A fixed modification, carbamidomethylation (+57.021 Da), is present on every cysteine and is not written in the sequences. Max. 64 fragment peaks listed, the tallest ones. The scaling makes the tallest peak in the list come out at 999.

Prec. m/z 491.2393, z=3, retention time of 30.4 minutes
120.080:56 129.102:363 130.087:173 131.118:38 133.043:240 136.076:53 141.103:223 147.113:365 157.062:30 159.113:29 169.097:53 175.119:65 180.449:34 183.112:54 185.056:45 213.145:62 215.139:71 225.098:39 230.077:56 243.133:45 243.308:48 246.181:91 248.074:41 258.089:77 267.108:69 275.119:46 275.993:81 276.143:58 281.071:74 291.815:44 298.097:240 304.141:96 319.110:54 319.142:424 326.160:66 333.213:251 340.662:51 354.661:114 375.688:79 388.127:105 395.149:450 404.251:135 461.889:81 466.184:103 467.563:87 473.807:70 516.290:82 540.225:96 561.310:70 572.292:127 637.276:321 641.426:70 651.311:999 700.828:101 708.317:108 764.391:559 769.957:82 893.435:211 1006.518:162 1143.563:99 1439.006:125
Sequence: APCHIELCSASVK, high, 99%
Calculated monoisotopic mass: 1470.6959 Da; Precursor error: +0.1 ppm; Explained intensity: 70%; Bond coverage: 11 of 12; Source protein: Signal recognition particle receptor subunit beta (PF3D7_1246800, Q8I4W4); Measured neutral mass: 1470.696 Da; Residues the ladder does not order: C8-S9
What each peak is: y1 at 147.113, y2 at 246.181, y3 at 333.213, y4 at 404.251, y6 at 651.311, y6++ at 326.160, y7 at 764.391, y8 at 893.435, y9 at 1006.518, y10 at 1143.563, y10++ at 572.292, y12++ at 700.828, b2 at 169.097, b4 at 466.184, b6 at 708.317, b6++ at 354.661, y1-H2O at 129.102, y1-NH3 at 130.087, a2 at 141.103, int(IE-CO) at 215.139, int(IE) at 243.133, int(PC) at 258.089, int(CH) at 298.097, int(PCH) at 395.149, int(CHIE) at 540.225, int(PCHIE) at 637.276, Imm-C(cam) at 133.043

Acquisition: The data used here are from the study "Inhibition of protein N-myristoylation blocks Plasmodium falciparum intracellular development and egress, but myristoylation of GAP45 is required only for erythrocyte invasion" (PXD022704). Taxonomy: Plasmodium falciparum 3D7. Sample details: strain: 3D7; material: schizont-stage parasites (saponin-lysed infected erythrocytes); treatment: vehicle (DMSO); time: 11 hours labelling, 34 to 45 hours post-invasion; medium: RPMI 1640 with Albumax II; extract: YnMyr-labelled proteins, neutravidin enriched. Enzyme: trypsin. MS used: Q Exactive.